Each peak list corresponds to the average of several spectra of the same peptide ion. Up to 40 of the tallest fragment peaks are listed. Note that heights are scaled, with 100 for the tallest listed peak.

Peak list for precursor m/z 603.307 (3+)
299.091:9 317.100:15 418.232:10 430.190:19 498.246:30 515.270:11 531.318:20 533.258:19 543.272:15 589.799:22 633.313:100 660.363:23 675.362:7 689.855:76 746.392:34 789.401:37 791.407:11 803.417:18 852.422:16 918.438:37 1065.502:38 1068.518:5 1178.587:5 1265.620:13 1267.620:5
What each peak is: 418.232 y3, 531.318 y4, 660.363 y5, 789.401 y6, 918.438 y7, 1065.502 y8, 533.258 y8(2+), 1178.587 y9, 589.799 y9(2+), 1265.620 y10, 633.313 y10(2+), 689.855 y11(2+), 746.392 y12(2+), 803.417 y13(2+), 317.100 b3, 430.190 b4, 543.272 b5, 299.091 b3-H2O, 515.270 a5
Leading candidate: DSNLLSIFEEEIKDR [high]
Formula: C78H126N20O29 | Theoretical neutral mass: 1806.9000 Da | Share of listed intensity explained: 88% | Order not fixed by the main ion series: D1-S2, K13-R15

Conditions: The sample analysed here came from Zea mays. Fragmentation was done with CID.